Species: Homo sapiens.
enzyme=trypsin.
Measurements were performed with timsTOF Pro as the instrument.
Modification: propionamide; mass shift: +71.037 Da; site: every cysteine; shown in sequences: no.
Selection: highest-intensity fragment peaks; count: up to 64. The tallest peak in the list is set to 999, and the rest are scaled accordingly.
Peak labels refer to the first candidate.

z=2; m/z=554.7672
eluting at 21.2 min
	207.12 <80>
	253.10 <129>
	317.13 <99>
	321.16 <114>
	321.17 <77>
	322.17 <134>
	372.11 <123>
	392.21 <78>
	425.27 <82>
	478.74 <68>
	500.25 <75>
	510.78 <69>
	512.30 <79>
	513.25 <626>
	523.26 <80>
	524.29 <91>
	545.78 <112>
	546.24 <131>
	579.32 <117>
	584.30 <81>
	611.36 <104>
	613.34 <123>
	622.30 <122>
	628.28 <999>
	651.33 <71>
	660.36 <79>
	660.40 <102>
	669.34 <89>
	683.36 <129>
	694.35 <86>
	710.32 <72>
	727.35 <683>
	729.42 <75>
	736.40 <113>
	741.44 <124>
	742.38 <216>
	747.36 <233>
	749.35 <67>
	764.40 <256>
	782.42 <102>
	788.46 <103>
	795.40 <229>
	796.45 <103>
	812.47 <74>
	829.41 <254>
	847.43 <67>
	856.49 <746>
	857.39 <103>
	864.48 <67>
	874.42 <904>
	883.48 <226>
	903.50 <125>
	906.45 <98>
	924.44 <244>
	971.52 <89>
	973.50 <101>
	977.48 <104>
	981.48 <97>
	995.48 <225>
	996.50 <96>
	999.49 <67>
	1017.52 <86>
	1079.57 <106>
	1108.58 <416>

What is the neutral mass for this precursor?
1107.520 Da, found by subtracting 1.00728 from the m/z and multiplying the difference by 2.

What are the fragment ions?
| m/z | ion |
|---|---|
| 628.28 | y5 |
| 874.42 | y7 |
| 727.35 | y6 |
| 513.25 | y4 |
| 546.24 | parent-NH3++ |
| 857.39 | y7-NH3 |
| 207.12 | a2 |
| 710.32 | y6-NH3 |

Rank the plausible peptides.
{"SFFVDHNSR": 0.99}